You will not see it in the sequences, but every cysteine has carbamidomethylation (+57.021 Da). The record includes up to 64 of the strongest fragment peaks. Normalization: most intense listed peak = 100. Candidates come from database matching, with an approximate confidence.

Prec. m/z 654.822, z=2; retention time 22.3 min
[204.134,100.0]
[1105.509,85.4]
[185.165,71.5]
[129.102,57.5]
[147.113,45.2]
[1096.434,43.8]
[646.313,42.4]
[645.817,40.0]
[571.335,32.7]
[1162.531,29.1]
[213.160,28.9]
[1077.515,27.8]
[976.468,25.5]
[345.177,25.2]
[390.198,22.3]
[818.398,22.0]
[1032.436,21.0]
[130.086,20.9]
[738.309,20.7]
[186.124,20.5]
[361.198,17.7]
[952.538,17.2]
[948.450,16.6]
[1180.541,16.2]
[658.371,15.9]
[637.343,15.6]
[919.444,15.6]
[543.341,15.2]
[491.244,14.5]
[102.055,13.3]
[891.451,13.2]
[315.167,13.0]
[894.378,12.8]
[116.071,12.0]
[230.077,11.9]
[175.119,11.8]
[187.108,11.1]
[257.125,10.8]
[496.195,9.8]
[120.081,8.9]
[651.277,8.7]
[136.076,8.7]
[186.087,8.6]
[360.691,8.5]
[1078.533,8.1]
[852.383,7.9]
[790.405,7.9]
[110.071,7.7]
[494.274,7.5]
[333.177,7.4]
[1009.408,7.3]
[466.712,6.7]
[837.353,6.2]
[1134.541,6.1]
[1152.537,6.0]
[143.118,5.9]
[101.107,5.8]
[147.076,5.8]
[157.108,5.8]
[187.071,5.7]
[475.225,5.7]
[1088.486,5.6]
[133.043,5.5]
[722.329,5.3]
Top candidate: RGFPISCTGEGK (almost certain, 99%)
Calculated mass: 1307.6292 Da
Matched intensity: 66%
Bonds covered: 9 of 11
Precursor neutral mass: 1307.629 Da
Explained peaks: K immonium 101.107; E immonium 102.055; F immonium 120.081; y1-H2O 129.102; y1-NH3 130.086; C(cam) immonium 133.043; y1 147.113; y2-H2O 186.124; internal GE 187.071; y2-NH3 187.108; y2 204.134; y3-H2O 315.167; y3 333.177; b3 361.198; y4 390.198; y5 491.244; a5 543.341; b5 571.335; p-H2O 2+ 645.817; p-NH3 2+ 646.313; y6 651.277; b6 658.371; y7 738.309; a7 790.405; b7 818.398; a8 891.451; b8 919.444; y9 948.450; b9 976.468; a10 1077.515; b10-NH3 1088.486; b10 1105.509; a11 1134.541; y11 1152.537; b11 1162.531

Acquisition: Enzyme used for proteolysis: trypsin. Fragmentation by HCD; spectra measured on Orbitrap Exploris 480.